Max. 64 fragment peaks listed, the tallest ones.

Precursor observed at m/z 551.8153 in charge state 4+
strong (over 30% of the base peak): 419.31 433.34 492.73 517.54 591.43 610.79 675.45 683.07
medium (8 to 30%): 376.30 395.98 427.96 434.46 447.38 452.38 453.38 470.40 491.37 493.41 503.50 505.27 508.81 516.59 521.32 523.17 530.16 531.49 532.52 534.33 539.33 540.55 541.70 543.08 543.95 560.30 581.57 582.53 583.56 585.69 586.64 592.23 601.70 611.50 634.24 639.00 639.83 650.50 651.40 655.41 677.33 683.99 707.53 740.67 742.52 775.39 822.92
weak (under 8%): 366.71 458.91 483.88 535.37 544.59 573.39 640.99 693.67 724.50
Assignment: [TMT6plex]-GPSLASLEGEEDK[TMT6plex]GK[TMT6plex] (confidence 0.99)
PTMs: a TMT 6/10/11-plex tag on the N-terminus, a TMT 6/10/11-plex tag on K13 and a TMT 6/10/11-plex tag on K15
Elemental formula: C87[13C]12H165N20[15N]3O32
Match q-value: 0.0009
Species: Homo sapiens
Order not shown by the fragments: G1-A5, D12-K13
Fragment assignments:
610.79 → y7^2
492.73 → b8^2
675.45 → y8^2
517.54 → y10^3
419.31 → b7-H2O^2
433.34 → y2
376.30 → y1
521.32 → b9^2
650.50 → b11^2
655.41 → b5
434.46 → y2+i
775.39 → y10^2
742.52 → b6
724.50 → b6-H2O
483.88 → b8-H2O^2

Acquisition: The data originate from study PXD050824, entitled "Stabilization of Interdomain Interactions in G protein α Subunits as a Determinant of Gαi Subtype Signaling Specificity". The sample was taken from Homo sapiens. Protein digestion was performed with trypsin. Precursors were fragmented using CID; instrument: Orbitrap Fusion. Expect fragment mass errors of up to 0.5 m/z.